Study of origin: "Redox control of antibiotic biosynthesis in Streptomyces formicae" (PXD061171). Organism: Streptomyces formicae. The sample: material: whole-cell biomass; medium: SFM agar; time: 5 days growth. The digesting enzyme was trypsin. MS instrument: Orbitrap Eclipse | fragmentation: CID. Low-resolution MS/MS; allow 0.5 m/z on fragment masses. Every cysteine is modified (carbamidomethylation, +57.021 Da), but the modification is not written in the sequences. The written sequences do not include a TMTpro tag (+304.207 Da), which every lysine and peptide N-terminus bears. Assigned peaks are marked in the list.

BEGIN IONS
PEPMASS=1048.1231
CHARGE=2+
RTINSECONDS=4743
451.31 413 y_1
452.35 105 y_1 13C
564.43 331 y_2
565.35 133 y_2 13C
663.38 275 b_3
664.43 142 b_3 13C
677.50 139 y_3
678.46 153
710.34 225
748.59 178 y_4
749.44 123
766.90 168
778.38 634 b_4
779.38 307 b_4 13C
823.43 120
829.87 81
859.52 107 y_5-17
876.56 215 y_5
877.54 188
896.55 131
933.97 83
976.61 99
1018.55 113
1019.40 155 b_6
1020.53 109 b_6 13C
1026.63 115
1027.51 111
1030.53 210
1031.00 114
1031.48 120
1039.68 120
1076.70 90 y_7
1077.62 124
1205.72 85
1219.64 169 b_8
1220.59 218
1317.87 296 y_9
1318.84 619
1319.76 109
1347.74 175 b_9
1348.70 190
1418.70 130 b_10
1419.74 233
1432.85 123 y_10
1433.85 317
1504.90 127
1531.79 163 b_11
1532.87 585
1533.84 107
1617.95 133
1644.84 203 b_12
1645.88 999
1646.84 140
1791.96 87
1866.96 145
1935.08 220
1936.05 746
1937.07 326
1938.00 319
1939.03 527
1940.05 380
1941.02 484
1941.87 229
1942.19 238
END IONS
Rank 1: SRDDLQTVQALLK 99%
Elemental formula: C79[13C]14H161N21[15N]4O28 | Theoretical neutral mass: 2094.2294 Da | Intensity explained: 32% | Backbone bonds with an ion: 8 of 12 | Source protein: Nucleotide-binding protein KY5_4764c (KY5_4764c, A0A291QDT6) | Location: 136-148 | Protein's organism: Streptomyces formicae | Order not shown by the fragments: S1-D3, L5-Q6, T7-V8